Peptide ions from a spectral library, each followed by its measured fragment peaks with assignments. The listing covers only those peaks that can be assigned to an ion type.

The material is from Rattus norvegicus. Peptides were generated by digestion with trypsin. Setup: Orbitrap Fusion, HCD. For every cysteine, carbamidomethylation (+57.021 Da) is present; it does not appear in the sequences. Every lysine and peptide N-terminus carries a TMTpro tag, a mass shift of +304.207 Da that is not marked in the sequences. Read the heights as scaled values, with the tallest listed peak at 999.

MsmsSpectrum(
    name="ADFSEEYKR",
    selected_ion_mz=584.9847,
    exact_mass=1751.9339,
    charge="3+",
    peaks={
    120.081: (176, "imm(F)"),
    136.076: (227, "imm(Y)"),
    158.092: (128, "y1-NH3"),
    175.119: (999, "y1"),
    305.214: (482, "intact tag"),
    348.257: (99, "a1"),
    376.251: (341, "b1"),
    385.746: (245, "y3++"),
    450.267: (358, "y4++"),
    491.278: (956, "b2"),
    590.394: (176, "y2-NH3"),
    610.350: (130, "a3"),
    631.838: (736, "y7++"),
    638.346: (312, "b3"),
    689.352: (104, "y8++"),
    707.368: (183, "b4-H2O"),
    725.377: (240, "b4"),
    753.458: (111, "y3-NH3"),
    854.421: (267, "b5"),
    899.527: (89, "y4"),
    955.468: (91, "a6"),
    983.464: (209, "b6"),
    1115.601: (157, "y6")
}
)
Conf.: 99%